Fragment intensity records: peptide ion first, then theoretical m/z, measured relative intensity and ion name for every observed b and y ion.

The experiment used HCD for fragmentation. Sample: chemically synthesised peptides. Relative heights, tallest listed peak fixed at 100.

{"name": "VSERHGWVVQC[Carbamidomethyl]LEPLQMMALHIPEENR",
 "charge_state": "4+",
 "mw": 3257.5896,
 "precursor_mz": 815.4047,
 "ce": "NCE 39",
 "mz": [175.119,187.108,289.162,333.670,418.204,426.709,472.251,476.243,525.778,547.247,589.807,605.306,609.310,644.300,666.332,669.822,670.826,694.337,726.364,757.384,790.886,791.397,839.924,852.411,894.443,904.445,951.480,1007.527,1050.548,1078.564,1178.607,1209.604,1340.645,1468.703,1580.764,1678.840],
 "y": [30,5,22,6,15,49,10,37,9,3,9,2,8,100,19,6,3,3,7,27,4,5,5,25,30,3,23,15,14,13,4,11,9,3,3,5],
 "ion": ["y1","b2","y2","b6²⁺","y3","b7²⁺","b4","b8²⁺","b9²⁺","y4","b10²⁺","y10²⁺","b5","y5","b6","b11²⁺","y11²⁺","y17³⁺","b12²⁺","y6","b13²⁺","y13²⁺","y14²⁺","b7","y7","y15²⁺","b8","y8","b9","y9","b10","y10","y11","y12","b13","y14"]}

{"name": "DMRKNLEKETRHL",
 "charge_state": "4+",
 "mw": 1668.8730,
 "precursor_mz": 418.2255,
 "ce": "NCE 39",
 "mz": [132.102,263.658,269.161,323.160,382.197,392.227,403.176,425.262,456.749,467.914,526.310,531.271,570.312,645.314,655.352,701.367,783.447,887.440,912.490],
 "y": [100,22,48,17,13,16,17,20,14,10,60,28,19,20,65,13,28,12,16],
 "ion": ["y1","y4²⁺","y2","b5²⁺","b9³⁺","y6²⁺","b3","y3","y7²⁺","b11³⁺","y4","b4","y9²⁺","b5","y5","b11²⁺","y6","b7","y7"]}

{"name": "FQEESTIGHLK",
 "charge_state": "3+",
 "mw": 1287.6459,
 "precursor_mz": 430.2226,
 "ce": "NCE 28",
 "mz": [147.113,199.132,227.642,260.197,276.134,284.184,334.708,378.224,397.256,405.177,442.745,454.277,507.267,534.219,567.361,571.296,621.251,668.409,722.299,755.441,884.484],
 "y": [23,2,5,20,32,13,5,7,9,11,4,100,12,11,46,6,3,16,2,19,3],
 "ion": ["y1","y3²⁺","y4²⁺","y2","b2","y5²⁺","y6²⁺","y7²⁺","y3","b3","y8²⁺","y4","y9²⁺","b4","y5","y10²⁺","b5","y6","b6","y7","y8"]}

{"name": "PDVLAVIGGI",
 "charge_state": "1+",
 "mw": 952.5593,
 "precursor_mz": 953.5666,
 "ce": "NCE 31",
 "mz": [189.123,213.087,246.145,312.155,359.229,425.239,458.297,496.277,529.334,595.345,708.429,765.451,822.472],
 "y": [1,20,2,56,5,29,2,100,2,67,8,3,2],
 "ion": ["y2","b2","y3","b3","y4","b4","y5","b5","y6","b6","b7","b8","b9"]}

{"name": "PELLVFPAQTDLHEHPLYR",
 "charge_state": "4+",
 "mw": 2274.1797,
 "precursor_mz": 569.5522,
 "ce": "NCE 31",
 "mz": [175.119,227.103,274.663,338.182,340.187,407.714,451.266,453.271,476.243,526.267,532.785,548.319,552.339,575.290,590.299,640.823,685.378,699.408,704.852,740.371,788.897,814.421,862.431,867.497,911.965,951.480,1064.564,1179.591,1280.638],
 "y": [11,31,6,6,59,2,4,56,22,65,30,56,63,10,13,52,36,62,41,71,100,26,8,5,2,20,7,6,7],
 "ion": ["y1","b2","y4²⁺","y2","b3","y6²⁺","y3","b4","y7²⁺","y13³⁺","y8²⁺","y4","b5","y14³⁺","y9²⁺","y10²⁺","y5","b6","y11²⁺","y12²⁺","y13²⁺","y6","y14²⁺","b8","y15²⁺","y7","y8","y9","y10"]}

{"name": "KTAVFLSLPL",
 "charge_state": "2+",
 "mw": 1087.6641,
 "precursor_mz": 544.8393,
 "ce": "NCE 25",
 "mz": [132.102,229.155,301.187,342.239,374.224,400.255,429.271,430.766,479.292,542.355,547.324,660.408,689.423,747.440,860.524,957.577],
 "y": [1,100,1,3,1,3,1,1,3,1,2,3,1,4,56,1],
 "ion": ["y1","y2","b3","y3","b7²⁺","b4","y4","b8²⁺","b9²⁺","y5","b5","b6","y6","b7","b8","b9"]}